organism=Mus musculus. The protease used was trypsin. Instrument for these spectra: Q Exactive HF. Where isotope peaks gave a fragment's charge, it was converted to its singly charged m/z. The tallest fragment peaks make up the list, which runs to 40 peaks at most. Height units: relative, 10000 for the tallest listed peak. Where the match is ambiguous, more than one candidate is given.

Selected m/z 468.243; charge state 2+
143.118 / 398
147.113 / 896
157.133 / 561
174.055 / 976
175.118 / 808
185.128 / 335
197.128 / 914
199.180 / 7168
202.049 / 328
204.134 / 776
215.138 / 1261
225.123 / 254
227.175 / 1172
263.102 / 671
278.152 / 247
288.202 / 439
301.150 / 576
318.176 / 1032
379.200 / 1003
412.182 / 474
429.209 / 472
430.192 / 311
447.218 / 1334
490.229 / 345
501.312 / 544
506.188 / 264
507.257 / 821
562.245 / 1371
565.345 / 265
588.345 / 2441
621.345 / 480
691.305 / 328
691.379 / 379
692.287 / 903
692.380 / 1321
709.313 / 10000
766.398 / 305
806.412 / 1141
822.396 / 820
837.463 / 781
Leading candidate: LIFDENGK, 0.99
Modifications: none; Elemental formula: C42H66N10O14; Monoisotopic mass: 934.4760 Da; Intensity explained: 63%; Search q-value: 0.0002; Source protein: Translation initiation factor IF-2, mitochondrial (Mtif2, Q91YJ5); Position in protein: 398-405; Neutral mass: 934.471 Da
Labelled peaks: y1 (147.113) | a2 (199.180) | y2 (204.134) | b2 (227.175) | internal FD (263.102) | y3-NH3 (301.150) | y3 (318.176) | y4-H2O (429.209) | y4-NH3 (430.192) | y4 (447.218) | internal FDEN (506.188) | y5 (562.245) | y6-H2O (691.305) | y6-NH3 (692.287) | y6 (709.313) | y7 (822.396)